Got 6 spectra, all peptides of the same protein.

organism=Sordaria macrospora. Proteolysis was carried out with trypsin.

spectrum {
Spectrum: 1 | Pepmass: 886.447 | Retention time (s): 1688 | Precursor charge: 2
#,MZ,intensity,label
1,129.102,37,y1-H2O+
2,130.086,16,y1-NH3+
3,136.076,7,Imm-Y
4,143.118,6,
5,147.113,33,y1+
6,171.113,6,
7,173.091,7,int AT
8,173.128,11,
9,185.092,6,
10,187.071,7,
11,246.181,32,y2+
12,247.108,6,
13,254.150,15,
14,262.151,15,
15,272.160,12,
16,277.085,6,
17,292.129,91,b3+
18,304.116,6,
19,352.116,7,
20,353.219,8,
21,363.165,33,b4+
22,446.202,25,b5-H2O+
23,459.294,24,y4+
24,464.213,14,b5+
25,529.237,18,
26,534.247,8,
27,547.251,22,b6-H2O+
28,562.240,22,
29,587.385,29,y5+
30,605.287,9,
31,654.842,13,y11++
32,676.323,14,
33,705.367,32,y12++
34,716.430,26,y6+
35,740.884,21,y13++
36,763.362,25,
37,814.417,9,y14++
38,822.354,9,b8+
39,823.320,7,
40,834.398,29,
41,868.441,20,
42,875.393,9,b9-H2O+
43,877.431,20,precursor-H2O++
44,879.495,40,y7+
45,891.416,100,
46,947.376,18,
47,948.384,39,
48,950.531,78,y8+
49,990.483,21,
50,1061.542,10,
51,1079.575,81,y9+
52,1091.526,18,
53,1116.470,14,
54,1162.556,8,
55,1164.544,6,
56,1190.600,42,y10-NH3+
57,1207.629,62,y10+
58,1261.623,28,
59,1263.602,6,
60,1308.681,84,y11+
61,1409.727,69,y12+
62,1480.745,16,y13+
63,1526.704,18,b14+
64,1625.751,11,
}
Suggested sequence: SGFATTQEAYEKNVVK
Confidence in the match: very strong

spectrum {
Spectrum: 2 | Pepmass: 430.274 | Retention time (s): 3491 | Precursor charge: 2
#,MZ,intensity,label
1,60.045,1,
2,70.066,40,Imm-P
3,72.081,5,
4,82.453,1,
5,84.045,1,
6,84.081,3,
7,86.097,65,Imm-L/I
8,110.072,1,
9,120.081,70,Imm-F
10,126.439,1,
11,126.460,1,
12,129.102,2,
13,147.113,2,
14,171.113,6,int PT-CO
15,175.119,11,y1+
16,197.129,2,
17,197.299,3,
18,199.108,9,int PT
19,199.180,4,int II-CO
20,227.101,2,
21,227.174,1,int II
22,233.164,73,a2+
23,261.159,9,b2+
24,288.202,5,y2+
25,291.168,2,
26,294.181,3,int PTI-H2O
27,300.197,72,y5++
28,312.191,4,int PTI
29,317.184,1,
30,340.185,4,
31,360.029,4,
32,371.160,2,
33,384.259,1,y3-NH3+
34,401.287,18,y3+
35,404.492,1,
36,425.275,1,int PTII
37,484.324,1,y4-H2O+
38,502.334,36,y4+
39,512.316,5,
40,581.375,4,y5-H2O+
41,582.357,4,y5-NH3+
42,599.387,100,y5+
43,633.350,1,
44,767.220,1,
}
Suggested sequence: LFPTIIR
Confidence in the match: very strong

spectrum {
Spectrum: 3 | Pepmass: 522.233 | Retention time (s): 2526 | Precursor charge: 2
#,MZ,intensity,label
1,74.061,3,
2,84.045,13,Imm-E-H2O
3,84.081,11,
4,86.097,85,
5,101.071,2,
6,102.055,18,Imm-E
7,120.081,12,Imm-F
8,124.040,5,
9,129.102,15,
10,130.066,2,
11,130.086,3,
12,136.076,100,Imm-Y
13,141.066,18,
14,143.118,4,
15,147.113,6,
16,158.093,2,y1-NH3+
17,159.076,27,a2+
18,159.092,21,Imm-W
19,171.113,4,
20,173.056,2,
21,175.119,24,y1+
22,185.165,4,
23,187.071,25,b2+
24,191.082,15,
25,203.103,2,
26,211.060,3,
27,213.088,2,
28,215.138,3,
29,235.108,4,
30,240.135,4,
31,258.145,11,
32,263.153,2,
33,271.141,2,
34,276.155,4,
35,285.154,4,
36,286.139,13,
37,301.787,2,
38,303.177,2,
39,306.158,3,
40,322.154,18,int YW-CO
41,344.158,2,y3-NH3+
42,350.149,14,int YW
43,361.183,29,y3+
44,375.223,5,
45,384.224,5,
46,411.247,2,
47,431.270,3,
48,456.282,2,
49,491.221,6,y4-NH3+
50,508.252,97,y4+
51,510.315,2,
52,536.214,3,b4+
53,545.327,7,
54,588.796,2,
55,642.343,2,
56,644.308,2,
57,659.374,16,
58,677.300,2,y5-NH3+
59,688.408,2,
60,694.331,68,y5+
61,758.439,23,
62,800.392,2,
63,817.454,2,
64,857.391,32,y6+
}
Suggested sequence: GEYWFGER
Confidence in the match: very strong
Probably mixed in: DGIVNGLVEK (2+, m/z 522.29): y1+ 147.113, b2+ 173.056, y2+ 276.155, b3+ 286.139, y3+ 375.223, y5+ 545.327, y6+ 659.374, y7+ 758.439

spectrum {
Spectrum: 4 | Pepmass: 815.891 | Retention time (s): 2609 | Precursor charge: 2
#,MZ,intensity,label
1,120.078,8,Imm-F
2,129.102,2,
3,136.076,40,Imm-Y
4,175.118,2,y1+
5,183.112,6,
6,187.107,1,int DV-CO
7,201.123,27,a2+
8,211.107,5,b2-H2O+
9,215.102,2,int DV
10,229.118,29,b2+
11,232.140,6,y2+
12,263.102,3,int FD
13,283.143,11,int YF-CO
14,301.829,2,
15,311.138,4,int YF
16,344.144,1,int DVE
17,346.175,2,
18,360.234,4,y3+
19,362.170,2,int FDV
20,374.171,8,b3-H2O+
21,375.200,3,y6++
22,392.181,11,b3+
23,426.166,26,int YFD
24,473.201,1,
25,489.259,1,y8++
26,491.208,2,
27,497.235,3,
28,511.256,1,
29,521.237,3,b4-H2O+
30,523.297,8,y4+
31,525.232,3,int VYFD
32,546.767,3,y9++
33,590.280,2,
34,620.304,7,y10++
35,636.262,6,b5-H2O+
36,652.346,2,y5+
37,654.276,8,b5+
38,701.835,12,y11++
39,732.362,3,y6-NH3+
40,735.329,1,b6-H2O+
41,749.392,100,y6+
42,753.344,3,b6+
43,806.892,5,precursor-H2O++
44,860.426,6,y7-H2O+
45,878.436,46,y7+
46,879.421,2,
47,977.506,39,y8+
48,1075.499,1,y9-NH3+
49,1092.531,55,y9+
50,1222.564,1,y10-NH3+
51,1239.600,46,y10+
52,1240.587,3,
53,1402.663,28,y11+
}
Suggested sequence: EVYFDVEPEYKGR
Confidence in the match: very strong

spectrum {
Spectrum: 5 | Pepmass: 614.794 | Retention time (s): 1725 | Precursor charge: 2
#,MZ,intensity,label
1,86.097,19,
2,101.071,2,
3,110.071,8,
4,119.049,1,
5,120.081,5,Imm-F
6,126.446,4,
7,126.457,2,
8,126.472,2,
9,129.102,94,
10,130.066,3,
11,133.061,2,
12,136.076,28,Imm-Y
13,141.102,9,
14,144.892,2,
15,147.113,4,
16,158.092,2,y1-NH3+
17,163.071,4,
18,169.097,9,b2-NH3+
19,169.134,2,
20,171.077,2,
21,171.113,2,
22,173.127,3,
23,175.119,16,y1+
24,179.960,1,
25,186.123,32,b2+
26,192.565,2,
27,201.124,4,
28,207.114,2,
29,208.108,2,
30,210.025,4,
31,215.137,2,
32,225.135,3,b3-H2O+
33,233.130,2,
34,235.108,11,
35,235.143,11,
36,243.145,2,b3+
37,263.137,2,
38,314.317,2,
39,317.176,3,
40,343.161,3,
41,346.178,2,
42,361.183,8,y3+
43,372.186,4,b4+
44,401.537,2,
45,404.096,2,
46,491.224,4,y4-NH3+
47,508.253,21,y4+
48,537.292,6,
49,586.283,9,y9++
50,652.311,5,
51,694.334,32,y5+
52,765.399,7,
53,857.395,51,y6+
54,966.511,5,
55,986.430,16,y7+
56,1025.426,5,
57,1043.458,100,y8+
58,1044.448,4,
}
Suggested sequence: GKGEYWFGER
Confidence in the match: very strong

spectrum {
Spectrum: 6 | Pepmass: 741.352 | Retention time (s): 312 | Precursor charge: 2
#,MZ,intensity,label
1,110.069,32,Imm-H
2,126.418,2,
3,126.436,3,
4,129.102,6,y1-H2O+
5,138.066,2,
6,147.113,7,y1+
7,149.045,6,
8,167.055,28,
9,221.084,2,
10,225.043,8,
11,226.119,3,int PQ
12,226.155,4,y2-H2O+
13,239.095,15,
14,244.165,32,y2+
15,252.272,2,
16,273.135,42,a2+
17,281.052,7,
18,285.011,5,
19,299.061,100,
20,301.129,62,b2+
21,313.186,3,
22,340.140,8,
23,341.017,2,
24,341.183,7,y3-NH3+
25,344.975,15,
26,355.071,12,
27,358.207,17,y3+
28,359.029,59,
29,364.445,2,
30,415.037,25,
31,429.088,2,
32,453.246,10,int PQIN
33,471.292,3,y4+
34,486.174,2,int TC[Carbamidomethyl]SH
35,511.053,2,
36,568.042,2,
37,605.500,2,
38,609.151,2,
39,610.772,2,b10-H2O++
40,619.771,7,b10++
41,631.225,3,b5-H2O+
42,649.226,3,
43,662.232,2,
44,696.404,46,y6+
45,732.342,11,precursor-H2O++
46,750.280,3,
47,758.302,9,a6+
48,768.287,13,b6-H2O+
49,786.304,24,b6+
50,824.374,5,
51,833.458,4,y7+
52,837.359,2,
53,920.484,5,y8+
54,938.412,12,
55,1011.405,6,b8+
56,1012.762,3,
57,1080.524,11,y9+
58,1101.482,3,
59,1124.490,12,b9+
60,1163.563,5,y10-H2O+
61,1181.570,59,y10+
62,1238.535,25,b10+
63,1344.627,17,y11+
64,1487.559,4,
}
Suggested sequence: HYTC[Carbamidomethyl]SHPQINPK
Confidence in the match: very strong

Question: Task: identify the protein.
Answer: Glutathione S-transferase omega-like 2 (SMACR_01776, A0A8S9A670).

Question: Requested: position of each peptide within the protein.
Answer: EVYFDVEPEYKGR (197-209), SGFATTQEAYEKNVVK (280-295), GKGEYWFGER (314-323), GEYWFGER (316-323), LFPTIIR (331-337), HYTCSHPQINPK (386-397).

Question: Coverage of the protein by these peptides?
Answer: covered=58; length=423 residues; coverage=14%